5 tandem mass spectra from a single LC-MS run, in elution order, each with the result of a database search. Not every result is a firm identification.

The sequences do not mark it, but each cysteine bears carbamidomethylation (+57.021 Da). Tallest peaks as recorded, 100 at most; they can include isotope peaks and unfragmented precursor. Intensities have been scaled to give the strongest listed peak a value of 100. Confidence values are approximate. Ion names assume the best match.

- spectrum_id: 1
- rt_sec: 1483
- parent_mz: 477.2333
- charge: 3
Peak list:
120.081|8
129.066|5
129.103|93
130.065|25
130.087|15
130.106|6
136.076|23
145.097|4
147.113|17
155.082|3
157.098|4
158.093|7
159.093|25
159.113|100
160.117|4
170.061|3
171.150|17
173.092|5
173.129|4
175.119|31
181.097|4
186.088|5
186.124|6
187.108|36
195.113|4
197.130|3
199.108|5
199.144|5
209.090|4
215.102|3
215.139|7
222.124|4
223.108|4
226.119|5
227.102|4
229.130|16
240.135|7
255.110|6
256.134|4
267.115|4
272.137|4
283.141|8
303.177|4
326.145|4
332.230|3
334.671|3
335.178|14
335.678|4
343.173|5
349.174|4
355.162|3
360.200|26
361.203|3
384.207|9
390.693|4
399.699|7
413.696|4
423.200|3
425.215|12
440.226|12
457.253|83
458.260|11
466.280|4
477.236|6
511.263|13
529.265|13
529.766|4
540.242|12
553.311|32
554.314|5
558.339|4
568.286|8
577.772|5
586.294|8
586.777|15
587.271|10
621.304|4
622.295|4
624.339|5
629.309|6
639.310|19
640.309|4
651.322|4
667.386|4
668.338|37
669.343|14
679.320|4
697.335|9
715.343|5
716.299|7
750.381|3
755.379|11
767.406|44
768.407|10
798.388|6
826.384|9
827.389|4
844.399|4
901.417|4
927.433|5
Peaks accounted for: 175.12 -> y1 +R | 303.18 -> y2 +Q | 360.20 -> y3 +G | 457.25 -> y4 +P | 229.13 -> y4^2+ | 586.29 -> y5 +E | 901.42 -> y7 +WE | 586.78 -> y9^2+ +N[+0.9840]R | 844.40 -> b6 | 158.09 -> y1-NH3 | 343.17 -> y3-NH3 | 440.23 -> y4-NH3 | 568.29 -> y5-H2O | 577.77 -> y9-H2O^2+ | 240.14 -> b2-H2O | 355.16 -> b3-H2O | 511.26 -> b4-H2O | 256.13 -> b4-H2O^2+ | 697.34 -> b5-H2O | 349.17 -> b5-H2O^2+ | 826.38 -> b6-H2O | 413.70 -> b6-H2O^2+ | 477.24 -> p^3+ | 715.34 -> p^2+ | 283.14 -> internal PGQ | 159.09 -> immonium W | 361.20 -> y3 M+1 | 458.26 -> y4 M+1 | 827.39 -> b6-H2O M+1
Call: EKN[+0.9840]RWEEPGQR - 0.99
Mods: deamidation on N3
Molecular formula: C60H92N20O21
Mass error: +2.4 ppm
Cleavages seen: 7 of 10
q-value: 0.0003

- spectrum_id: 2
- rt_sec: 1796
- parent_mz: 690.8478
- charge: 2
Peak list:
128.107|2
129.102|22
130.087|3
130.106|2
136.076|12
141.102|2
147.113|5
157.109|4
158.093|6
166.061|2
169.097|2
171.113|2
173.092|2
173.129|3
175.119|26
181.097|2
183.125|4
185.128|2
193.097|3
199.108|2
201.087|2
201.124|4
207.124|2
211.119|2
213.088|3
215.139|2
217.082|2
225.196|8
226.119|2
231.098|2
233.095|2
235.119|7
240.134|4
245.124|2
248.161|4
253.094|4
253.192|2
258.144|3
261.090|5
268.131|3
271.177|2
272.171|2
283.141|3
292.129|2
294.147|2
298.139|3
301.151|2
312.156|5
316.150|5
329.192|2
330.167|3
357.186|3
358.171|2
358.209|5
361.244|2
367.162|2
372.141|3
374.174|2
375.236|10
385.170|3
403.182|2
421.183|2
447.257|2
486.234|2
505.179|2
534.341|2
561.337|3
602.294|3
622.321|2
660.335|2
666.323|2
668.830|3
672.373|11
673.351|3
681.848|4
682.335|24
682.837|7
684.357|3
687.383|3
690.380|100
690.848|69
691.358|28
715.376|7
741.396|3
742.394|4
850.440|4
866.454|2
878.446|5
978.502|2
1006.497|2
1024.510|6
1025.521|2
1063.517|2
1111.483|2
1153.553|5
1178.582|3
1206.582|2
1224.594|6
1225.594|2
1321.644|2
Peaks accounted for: 175.12 -> y1 +R | 666.32 -> y5 | 1024.51 -> y9 | 1153.55 -> y10 +E | 1224.59 -> y11 +A | 357.19 -> b3 +RAE | 602.29 -> b6 +GST | 715.38 -> b7 +L | 878.45 -> b8 +Y | 1006.50 -> b9 +Q | 1063.52 -> b10 +G | 1206.58 -> b11 +E[+14.0157] | 157.11 -> y1-H2O | 158.09 -> y1-NH3 | 301.15 -> y2-NH3 | 358.17 -> y3-NH3 | 486.23 -> y4-NH3 | 211.12 -> b2-NH3 | 329.19 -> a3 | 687.38 -> a7 | 850.44 -> a8 | 978.50 -> a9 | 1178.58 -> a11 | 681.85 -> p-H2O^2+ | 682.34 -> p-NH3^2+ | 690.85 -> p^2+ | 136.08 -> immonium Y | 682.84 -> p-NH3^2+ M+1 | 1025.52 -> y9 M+1 | 1225.59 -> y11 M+1
Call: RAEGSTLYQGE[+14.0157]R - 0.90
Mods: methylation on E11
Molecular formula: C57H93N19O21
Mass error: +1.2 ppm
Cleavages seen: 9 of 11
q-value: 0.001

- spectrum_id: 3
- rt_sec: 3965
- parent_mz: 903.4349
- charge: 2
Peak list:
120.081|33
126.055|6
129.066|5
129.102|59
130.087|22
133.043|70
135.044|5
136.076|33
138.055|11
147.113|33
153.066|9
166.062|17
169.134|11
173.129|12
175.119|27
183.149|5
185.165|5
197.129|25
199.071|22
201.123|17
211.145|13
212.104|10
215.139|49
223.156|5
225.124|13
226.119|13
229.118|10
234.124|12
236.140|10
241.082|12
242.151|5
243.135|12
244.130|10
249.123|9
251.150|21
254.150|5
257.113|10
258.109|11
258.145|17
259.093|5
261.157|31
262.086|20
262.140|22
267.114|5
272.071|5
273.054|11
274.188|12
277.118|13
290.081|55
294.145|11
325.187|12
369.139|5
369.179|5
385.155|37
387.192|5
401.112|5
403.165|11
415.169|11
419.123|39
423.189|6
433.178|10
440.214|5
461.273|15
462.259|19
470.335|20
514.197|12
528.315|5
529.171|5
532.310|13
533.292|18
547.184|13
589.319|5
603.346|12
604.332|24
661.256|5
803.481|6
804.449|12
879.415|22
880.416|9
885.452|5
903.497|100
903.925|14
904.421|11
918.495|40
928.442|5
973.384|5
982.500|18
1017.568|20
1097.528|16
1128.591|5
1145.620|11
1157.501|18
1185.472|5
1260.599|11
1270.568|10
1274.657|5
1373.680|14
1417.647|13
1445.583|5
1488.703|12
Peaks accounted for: 147.11 -> y1 +K | 262.14 -> y2 +N[+0.9840] | 462.26 -> y4 +SI | 533.29 -> y5 +A | 604.33 -> y6 +A | 804.45 -> y8 +SL | 918.50 -> y9 +N | 1017.57 -> y10 +V | 1145.62 -> y11 +Q | 1274.66 -> y12 +E | 243.14 -> b2 +EI | 403.17 -> b3 +C | 661.26 -> b5 +EE | 129.10 -> y1-H2O | 130.09 -> y1-NH3 | 244.13 -> y2-H2O | 1128.59 -> y11-NH3 | 225.12 -> b2-H2O | 385.16 -> b3-H2O | 514.20 -> b4-H2O | 215.14 -> a2 | 401.11 -> internal CEE-H2O | 419.12 -> internal CEE | 547.18 -> internal CEEQ | 133.04 -> immonium C(cam)
Call: EICEEQVNSLAASIN[+0.9840]K - 0.75

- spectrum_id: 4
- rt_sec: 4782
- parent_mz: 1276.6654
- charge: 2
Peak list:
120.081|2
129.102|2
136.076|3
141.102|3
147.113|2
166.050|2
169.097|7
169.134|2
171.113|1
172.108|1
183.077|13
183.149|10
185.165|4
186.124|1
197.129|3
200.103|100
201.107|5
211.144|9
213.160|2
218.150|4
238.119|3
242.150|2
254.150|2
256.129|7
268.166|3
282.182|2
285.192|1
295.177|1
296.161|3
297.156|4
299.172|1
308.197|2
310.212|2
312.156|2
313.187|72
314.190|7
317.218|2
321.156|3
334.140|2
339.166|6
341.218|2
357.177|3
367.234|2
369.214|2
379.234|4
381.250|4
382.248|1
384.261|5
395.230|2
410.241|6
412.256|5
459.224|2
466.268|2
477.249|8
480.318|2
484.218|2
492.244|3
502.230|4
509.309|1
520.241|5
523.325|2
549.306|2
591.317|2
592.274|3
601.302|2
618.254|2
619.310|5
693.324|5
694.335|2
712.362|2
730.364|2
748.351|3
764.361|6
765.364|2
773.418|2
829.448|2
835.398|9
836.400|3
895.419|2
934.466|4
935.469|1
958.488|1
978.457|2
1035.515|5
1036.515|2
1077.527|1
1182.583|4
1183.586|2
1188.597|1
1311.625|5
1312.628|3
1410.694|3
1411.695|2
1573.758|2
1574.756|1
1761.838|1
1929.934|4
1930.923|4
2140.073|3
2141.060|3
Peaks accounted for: 147.11 -> y1 +K | 218.15 -> y2 +A | 317.22 -> y3 +V | 477.25 -> y4 +C | 592.27 -> y5 +D | 693.32 -> y6 +T | 764.36 -> y7 +A | 835.40 -> y8 +A | 934.47 -> y9 +V | 1035.52 -> y10 +T | 1182.58 -> y11 +F | 1311.63 -> y12 +E | 1410.69 -> y13 +V | 1573.76 -> y14 +Y | 1761.84 -> y16 +ST | 1929.93 -> y18 +PA | 2140.07 -> y20 +PL | 200.10 -> b2 +AQ | 313.19 -> b3 +L | 412.26 -> b4 +V | 509.31 -> b5 +P | 129.10 -> y1-H2O | 183.08 -> b2-NH3 | 295.18 -> b3-H2O | 296.16 -> b3-NH3 | 395.23 -> b4-NH3 | 172.11 -> a2 | 285.19 -> a3 | 384.26 -> a4 | 141.10 -> internal PA-CO | 169.10 -> internal PA | 169.13 -> internal VP-CO | 171.11 -> internal VA | 183.15 -> internal PL-CO | 185.17 -> internal LV-CO | 197.13 -> internal VP | 211.14 -> internal PL | 213.16 -> internal LV | 238.12 -> internal PAS-H2O | 242.15 -> internal QL | 256.13 -> internal PAS | 282.18 -> internal LPA | 308.20 -> internal PLP | 310.21 -> internal LVP | 341.22 -> internal QLV | 357.18 -> internal PAST | 369.21 -> internal LPAS | 379.23 -> internal PLPA | 466.27 -> internal PLPAS | 520.24 -> internal PASTY | 619.31 -> internal PASTYV | 120.08 -> immonium F | 136.08 -> immonium Y | 201.11 -> b2 M+1 | 314.19 -> b3 M+1 | 765.36 -> y7 M+1 | 836.40 -> y8 M+1 | 935.47 -> y9 M+1 | 1036.52 -> y10 M+1 | 1183.59 -> y11 M+1 | 1312.63 -> y12 M+1 | 1411.70 -> y13 M+1 | 1574.76 -> y14 M+1 | 1930.92 -> y18 M+1 | 2141.06 -> y20 M+1
Call: AQLVPLPASTYVEFTVAATDCVAK via the M+1 peak - 0.99
Mods: only the fixed ones
Molecular formula: C115H183N27O36S
Cleavages seen: 20 of 23
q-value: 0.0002

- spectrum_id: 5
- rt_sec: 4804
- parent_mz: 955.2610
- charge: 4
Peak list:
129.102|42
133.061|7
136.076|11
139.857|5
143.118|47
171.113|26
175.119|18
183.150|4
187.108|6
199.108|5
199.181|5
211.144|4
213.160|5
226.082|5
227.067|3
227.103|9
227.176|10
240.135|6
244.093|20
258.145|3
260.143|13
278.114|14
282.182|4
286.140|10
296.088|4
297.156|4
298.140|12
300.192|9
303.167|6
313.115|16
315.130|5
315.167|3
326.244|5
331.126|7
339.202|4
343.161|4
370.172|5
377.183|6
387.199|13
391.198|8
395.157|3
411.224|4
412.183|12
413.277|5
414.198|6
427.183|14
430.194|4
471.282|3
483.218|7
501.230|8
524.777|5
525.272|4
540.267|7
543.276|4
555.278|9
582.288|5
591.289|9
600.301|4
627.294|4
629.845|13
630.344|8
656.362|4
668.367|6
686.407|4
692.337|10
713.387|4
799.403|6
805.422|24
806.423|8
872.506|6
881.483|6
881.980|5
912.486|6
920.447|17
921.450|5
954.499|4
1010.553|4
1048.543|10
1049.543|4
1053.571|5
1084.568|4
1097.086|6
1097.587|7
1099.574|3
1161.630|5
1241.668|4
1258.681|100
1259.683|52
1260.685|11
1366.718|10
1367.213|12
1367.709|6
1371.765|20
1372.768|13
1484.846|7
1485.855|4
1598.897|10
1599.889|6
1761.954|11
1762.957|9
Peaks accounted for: 175.12 -> y1 +R | 387.20 -> y3 +PD | 591.29 -> y5 +GF | 692.34 -> y6 +T | 805.42 -> y7 +L | 920.45 -> y8 +D | 1048.54 -> y9 +K | 524.78 -> y9^2+ | 1161.63 -> y10 +L | 1258.68 -> y11 +P | 629.85 -> y11^2+ | 1371.77 -> y12 +L | 1484.85 -> y13 +L | 1598.90 -> y14 +N | 1761.95 -> y15 +Y | 881.48 -> y15^2+ | 1053.57 -> y19^2+ | 1097.09 -> y20^2+ +S | 1366.72 -> y25^2+ | 912.49 -> y33^4+ | 171.11 -> b2 +AV | 286.14 -> b3 +D | 414.20 -> b4 +Q | 501.23 -> b5 +S | 600.30 -> b6 +V | 713.39 -> b7 +L | 370.17 -> y3-NH3 | 483.22 -> b5-H2O | 582.29 -> b6-H2O | 143.12 -> a2 | 258.15 -> a3 | 183.15 -> internal LP-CO | 187.11 -> internal SV | 199.11 -> internal PE-CO | 199.18 -> internal LL-CO | 211.14 -> internal LP | 213.16 -> internal VL | 227.10 -> internal PE | 227.18 -> internal LL | 244.09 -> internal DQ | 260.14 -> internal MK | 278.11 -> internal YN | 282.18 -> internal SVL-H2O | 297.16 -> internal QSV-H2O | 298.14 -> internal PEA | 300.19 -> internal SVL | 313.12 -> internal DQS-H2O | 315.17 -> internal QSV | 326.24 -> internal VLL | 331.13 -> internal DQS | 343.16 -> internal VDQ | 377.18 -> internal VYN | 391.20 -> internal YNL | 413.28 -> internal SVLL | 427.18 -> internal PEAE | 430.19 -> internal VDQS | 540.27 -> internal PEAEL | 136.08 -> immonium Y | 630.34 -> y11^2+ M+1 | 806.42 -> y7 M+1 | 881.98 -> y15^2+ M+1 | 921.45 -> y8 M+1 | 1049.54 -> y9 M+1 | 1097.59 -> y20^2+ M+1 | 1259.68 -> y11 M+1 | 1260.69 -> y11 M+2 | 1367.21 -> y25^2+ M+1 | 1367.71 -> y25^2+ M+2 | 1372.77 -> y12 M+1 | 1485.86 -> y13 M+1 | 1599.89 -> y14 M+1 | 1762.96 -> y15 M+1
Call: AVDQSVLLMKPEAELSSSAVYNLLPLKDLTGFPDR via the M+1 peak - 0.99
Mods: none
Molecular formula: C171H278N42O54S
Cleavages seen: 22 of 34
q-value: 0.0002

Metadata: The digestion used trypsin. Setup: Q Exactive, HCD.